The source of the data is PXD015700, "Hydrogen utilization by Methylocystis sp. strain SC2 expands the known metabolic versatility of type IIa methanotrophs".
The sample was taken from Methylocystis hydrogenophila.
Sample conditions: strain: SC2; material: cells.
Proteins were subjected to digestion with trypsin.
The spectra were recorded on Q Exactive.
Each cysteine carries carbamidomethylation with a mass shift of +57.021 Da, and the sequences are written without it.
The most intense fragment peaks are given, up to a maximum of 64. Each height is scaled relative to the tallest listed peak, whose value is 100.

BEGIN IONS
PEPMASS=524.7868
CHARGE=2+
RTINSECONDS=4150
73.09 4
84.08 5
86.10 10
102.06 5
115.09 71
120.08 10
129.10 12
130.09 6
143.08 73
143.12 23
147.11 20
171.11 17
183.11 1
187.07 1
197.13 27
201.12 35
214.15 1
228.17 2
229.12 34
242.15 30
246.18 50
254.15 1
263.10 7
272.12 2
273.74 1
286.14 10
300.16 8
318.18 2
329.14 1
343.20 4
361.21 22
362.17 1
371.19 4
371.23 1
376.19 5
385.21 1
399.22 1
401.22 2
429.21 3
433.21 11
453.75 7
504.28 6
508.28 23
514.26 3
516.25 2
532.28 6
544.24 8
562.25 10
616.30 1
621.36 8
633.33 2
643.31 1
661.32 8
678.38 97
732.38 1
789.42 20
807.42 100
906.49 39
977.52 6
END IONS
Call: AAVEGLFDVK, probability 0.99
Formula: C48H77N11O15
Monoisotopic mass: 1047.5601 Da
Precursor mass error: -1.0 ppm
Share of listed intensity explained: 89%
Backbone bonds with an ion: 9 of 9
Order not fixed by the main ion series: none
Explained peaks: immonium K-NH3 = 84.08, immonium L/I = 86.10, immonium E = 102.06, a2 = 115.09, immonium F = 120.08, y1-H2O = 129.10, y1-NH3 = 130.09, b2 = 143.08, int. AV-CO = 143.12, y1 = 147.11, int. AV = 171.11, int. EG = 187.07, int. VE-CO = 201.12, a3 = 214.15, y2-H2O = 228.17, int. VE = 229.12, b3 = 242.15, y2 = 246.18, int. FD = 263.10, int. VEG = 286.14, int. AVE = 300.16, int. GLF = 318.18, y3-H2O = 343.20, y3 = 361.21, int. FDV = 362.17, b4 = 371.19, int. LFD = 376.19, int. VEGL = 399.22, int. GLFD = 433.21, y8++ = 453.75, y4 = 508.28, y5 = 621.36, y6 = 678.38, y7-H2O = 789.42, y7 = 807.42, y8 = 906.49, y9 = 977.52